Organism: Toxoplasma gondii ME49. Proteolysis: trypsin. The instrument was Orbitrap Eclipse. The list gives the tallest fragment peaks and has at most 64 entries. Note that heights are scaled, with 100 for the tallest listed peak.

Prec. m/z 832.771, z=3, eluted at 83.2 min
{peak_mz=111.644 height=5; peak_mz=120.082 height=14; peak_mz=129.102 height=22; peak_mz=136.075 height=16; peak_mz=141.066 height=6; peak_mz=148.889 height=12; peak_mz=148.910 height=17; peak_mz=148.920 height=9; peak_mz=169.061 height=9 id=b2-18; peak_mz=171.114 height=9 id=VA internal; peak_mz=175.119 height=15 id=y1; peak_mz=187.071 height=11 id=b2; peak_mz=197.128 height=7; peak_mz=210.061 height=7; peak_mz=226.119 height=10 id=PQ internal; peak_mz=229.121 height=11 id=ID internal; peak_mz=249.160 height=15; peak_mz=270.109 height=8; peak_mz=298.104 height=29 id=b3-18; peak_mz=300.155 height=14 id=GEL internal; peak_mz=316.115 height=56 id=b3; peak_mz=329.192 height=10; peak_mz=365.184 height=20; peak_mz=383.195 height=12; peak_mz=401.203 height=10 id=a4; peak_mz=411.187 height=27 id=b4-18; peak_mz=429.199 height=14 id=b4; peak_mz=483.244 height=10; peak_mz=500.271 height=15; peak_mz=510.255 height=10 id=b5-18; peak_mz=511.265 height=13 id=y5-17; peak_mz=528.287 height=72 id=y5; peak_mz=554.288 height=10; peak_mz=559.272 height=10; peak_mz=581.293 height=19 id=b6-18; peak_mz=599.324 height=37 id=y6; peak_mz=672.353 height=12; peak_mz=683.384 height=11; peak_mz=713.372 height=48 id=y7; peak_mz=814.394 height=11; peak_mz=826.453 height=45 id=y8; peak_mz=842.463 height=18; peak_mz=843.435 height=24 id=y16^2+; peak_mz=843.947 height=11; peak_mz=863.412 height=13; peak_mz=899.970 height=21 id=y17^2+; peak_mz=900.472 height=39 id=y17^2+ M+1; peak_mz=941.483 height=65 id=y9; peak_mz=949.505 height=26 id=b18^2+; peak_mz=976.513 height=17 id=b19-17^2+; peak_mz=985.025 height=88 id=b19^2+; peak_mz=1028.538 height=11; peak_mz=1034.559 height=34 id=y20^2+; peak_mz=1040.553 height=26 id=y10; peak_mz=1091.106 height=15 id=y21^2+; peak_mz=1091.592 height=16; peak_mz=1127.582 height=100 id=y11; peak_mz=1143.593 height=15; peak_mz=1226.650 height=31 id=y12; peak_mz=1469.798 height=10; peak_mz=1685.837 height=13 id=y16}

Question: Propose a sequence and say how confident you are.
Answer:
* EGELVAVIDTDKVSVDINAPQAGR | 99%

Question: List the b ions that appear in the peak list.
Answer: b2, b3, b4, b18 and b19.

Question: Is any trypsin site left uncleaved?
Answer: Uncut after K12; total 1.

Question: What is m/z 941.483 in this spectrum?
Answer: The peak at m/z 941.483 belongs to y9, i.e. the last 9 residues (DINAPQAGR), charge 1+.